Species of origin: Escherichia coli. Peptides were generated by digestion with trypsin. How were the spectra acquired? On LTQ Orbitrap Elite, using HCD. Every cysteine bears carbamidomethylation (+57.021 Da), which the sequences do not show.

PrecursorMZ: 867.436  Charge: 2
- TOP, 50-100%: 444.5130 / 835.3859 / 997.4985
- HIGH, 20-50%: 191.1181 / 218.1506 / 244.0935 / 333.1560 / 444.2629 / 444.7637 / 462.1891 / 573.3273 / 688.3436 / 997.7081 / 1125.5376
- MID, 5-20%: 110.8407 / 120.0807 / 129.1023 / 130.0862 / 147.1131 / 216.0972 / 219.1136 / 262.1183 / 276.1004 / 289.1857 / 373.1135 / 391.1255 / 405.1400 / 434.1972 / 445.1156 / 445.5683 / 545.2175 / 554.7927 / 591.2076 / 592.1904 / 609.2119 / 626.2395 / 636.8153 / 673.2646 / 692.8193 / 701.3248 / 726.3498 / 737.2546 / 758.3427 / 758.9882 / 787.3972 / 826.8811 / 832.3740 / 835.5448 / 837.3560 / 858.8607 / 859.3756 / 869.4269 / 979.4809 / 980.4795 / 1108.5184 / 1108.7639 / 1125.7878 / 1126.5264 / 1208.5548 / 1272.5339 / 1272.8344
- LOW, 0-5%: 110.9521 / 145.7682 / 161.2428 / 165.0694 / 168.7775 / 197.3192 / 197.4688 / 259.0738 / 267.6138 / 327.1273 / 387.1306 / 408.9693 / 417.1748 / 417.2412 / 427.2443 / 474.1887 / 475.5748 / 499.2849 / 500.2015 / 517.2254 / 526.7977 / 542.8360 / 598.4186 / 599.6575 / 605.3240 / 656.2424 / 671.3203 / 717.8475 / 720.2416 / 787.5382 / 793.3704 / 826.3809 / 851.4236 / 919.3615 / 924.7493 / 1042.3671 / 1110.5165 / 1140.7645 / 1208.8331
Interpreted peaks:
* 147.11 = y1+
* 218.15 = y2+
* 289.19 = y3+
* 417.24 = y4+
* 573.33 = y5+
* 688.34 = y6+
* 499.28 = y9++
* 636.82 = y11++
* 219.11 = b2+
* 333.16 = b3+
* 462.19 = b4+
* 609.21 = b5+
* 129.10 = y1-H2O+
* 130.09 = y1-NH3+
* 671.32 = y6-NH3+
* 554.79 = y10-NH3++
* 692.82 = y12-NH3++
* 591.21 = b5-H2O+
* 592.19 = b5-NH3+
* 720.24 = b6-NH3+
* 191.12 = a2+
* 434.20 = a4+
* 373.11 = int NEM[Oxidation]-H2O
* 387.13 = int EM[Oxidation]Q-H2O
* 391.13 = int NEM[Oxidation]
* 405.14 = int EM[Oxidation]Q
* 120.08 = imm F
Putative IDs:
- AFNEM[Oxidation]QPIVDRQAAK (very high, 99%)
Calculated monoisotopic mass: 1732.8567 Da; Cleavages seen: 11 of 14; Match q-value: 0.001; Taxon: Escherichia coli